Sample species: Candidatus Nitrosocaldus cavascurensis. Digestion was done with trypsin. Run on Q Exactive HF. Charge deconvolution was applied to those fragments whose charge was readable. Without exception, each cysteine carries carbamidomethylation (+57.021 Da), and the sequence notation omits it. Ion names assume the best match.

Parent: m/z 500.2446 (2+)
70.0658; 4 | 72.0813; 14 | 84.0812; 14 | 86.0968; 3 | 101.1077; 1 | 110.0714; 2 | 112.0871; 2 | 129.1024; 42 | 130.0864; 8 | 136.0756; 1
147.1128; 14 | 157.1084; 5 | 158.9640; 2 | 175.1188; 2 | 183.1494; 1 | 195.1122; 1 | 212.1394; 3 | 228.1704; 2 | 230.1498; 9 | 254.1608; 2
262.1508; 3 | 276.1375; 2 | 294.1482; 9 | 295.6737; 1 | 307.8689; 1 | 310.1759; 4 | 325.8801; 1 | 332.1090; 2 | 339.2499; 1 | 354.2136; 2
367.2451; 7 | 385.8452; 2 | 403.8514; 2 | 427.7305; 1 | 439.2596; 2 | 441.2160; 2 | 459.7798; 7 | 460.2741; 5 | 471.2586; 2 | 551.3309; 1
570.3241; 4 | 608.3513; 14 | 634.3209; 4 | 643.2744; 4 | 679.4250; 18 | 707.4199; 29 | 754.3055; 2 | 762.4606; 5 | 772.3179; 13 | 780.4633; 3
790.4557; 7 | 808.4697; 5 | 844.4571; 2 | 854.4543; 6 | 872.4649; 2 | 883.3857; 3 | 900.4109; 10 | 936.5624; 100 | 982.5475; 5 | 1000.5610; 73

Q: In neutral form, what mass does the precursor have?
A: The value is 998.475 Da, the product of (m/z − 1.00728) and 2.

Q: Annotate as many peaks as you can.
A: y1 +K (147.11), y2 +Y (310.18), y3 +M (441.22), y5 +SD (643.27), y6 +E (772.32), y7 +K (900.41), b2 +VK (228.17), y1-H2O (129.10), y1-NH3 (130.09), y6-H2O (754.31), y7-NH3 (883.39), immonium V (72.08), immonium K-NH3 (84.08), immonium K (101.11), immonium Y (136.08)

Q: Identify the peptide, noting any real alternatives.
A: VKESDMYK (99%)

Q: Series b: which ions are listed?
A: b2.

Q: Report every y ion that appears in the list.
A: y1, y2, y3, y5, y6 and y7.

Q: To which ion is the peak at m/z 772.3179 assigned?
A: m/z 772.3179 is identified as y6, representing the last 6 residues (ESDMYK), charge 1+.